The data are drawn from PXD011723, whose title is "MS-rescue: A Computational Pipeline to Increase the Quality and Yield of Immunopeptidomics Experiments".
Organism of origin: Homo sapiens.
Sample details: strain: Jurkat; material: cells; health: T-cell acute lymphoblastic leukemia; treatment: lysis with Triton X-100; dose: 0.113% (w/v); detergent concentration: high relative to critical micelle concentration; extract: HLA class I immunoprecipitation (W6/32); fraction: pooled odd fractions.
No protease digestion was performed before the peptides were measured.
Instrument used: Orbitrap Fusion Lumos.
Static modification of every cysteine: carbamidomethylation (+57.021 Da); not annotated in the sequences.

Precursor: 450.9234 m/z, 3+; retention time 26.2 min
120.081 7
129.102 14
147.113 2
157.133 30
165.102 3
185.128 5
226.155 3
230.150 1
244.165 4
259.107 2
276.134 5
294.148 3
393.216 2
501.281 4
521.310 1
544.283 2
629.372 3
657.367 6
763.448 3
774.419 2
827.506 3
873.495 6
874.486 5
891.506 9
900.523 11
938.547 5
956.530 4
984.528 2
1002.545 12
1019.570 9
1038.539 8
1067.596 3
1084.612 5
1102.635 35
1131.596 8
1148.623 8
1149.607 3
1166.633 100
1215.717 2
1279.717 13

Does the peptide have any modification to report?
Yes, the peptide is modified: oxidation on M10.

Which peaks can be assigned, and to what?
y1 (147.113), y2 (294.148), y3 (393.216), y4 (521.310), y6 (763.448), y7 (891.506), y8 (1019.570), y9 (1166.633), y10 (1279.717), b2 (185.128), y1-H2O (129.102), y2-CH4SO (230.150), y7-CH4SO (827.506), y7-NH3 (874.486), y8-NH3 (1002.545), y9-CH4SO (1102.635), y9-NH3 (1149.607), y10-CH4SO (1215.717), a2 (157.133), internal-FQ (276.134), imm(F) (120.081)

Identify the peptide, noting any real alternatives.
- AIFQQNKKVM[+15.9949]K (confident, 99%)

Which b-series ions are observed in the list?
b2.